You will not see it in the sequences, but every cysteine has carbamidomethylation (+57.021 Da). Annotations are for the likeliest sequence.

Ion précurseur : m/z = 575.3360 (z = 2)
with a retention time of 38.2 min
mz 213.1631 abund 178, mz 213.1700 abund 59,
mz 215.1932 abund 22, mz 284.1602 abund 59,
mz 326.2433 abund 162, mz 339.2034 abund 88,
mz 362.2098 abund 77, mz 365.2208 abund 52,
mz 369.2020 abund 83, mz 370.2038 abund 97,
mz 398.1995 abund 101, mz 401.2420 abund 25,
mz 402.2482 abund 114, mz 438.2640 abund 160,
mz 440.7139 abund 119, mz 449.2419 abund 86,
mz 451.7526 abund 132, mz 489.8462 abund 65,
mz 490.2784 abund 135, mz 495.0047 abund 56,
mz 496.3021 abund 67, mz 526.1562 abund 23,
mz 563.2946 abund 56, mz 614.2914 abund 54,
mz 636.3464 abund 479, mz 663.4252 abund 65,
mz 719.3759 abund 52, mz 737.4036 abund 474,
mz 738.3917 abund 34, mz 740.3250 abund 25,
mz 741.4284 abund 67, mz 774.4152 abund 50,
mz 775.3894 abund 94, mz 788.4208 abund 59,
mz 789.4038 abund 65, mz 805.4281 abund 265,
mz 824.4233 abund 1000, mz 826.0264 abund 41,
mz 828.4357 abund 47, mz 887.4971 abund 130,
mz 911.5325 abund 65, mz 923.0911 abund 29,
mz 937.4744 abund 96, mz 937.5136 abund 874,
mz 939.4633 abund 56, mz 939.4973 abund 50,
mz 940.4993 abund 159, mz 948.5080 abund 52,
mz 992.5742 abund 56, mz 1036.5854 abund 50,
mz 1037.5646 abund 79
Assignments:
y6	737.4036
y6++	369.2020
y7	824.4233
y8	937.5136
y9	1036.5854
b2	213.1631
b3	326.2433
Matches:
1. LVISMAGRFR: 90%
PTMs: none
Theoretical neutral mass: 1148.6488 Da
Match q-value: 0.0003
Protein: RNA polymerase sigma-70 factor family protein (BruAb1_1748, Q57BB8)
Protein positions: 75-84
Taxon: Brucella abortus
Neutral mass: 1148.657 Da
Residues the ladder does not order: M5-R10

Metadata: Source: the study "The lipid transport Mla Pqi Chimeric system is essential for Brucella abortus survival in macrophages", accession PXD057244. The sample is from Brucella abortus. Recorded for this sample: material: cell lysate; extract: Strep-tag affinity pull-down of MpcA (MagStrep XT beads). The proteins had been digested by trypsin. Instrument: timsTOF Pro.